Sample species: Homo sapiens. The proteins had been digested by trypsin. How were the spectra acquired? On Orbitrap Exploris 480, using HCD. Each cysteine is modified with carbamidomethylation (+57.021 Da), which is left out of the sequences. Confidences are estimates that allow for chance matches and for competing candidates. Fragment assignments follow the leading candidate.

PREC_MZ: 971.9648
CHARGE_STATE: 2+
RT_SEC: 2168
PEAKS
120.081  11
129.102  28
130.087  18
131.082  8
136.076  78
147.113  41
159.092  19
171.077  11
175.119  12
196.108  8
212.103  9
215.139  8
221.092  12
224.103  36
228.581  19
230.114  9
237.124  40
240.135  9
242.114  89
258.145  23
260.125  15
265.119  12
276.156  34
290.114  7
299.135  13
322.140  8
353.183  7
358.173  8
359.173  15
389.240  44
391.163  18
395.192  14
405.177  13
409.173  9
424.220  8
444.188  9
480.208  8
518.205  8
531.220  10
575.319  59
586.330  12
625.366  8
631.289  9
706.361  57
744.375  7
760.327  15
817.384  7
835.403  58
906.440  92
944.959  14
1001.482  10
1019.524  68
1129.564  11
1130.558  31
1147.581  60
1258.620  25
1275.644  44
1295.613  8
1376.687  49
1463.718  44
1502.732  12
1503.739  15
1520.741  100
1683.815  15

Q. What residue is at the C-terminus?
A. It is lysine (K).

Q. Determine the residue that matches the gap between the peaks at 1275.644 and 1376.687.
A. With a residue mass of 101.048, threonine (T) matches the gap of 101.043.

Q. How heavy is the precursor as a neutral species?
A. The expression (m/z − 1.00728) × 2 evaluates to 1941.915 Da.

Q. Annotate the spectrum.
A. 147.113 [y1 +K] | 276.156 [y2 +E] | 389.240 [y3 +L] | 575.319 [y4 +W] | 706.361 [y5 +M] | 835.403 [y6 +E] | 906.440 [y7 +A] | 1019.524 [y8 +L] | 1147.581 [y9 +Q] | 1275.644 [y10 +Q] | 1376.687 [y11 +T] | 1463.718 [y12 +S] | 1520.741 [y13 +G] | 1683.815 [y14 +Y] | 260.125 [b3 +AST] | 480.208 [b5 +YG] | 129.102 [y1-18] | 130.087 [y1-17] | 258.145 [y2-18] | 817.384 [y6-18] | 1129.564 [y9-18] | 1130.558 [y9-17] | 1258.620 [y10-17] | 1502.732 [y13-18] | 242.114 [b3-18] | 405.177 [b4-18] | 131.082 [a2] | 212.103 [internal TQ-18] | 221.092 [internal YG] | 230.114 [internal TQ] | 237.124 [internal TY-28] | 265.119 [internal TY] | 322.140 [internal TYG] | 358.173 [internal TQQ] | 409.173 [internal STYG] | 518.205 [internal AEMW] | 136.076 [immonium Y] | 159.092 [immonium W] | 1503.739 [y13-18 M+1]

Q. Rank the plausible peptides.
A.
1. ASTYGSTQQLAEMWLEK 99%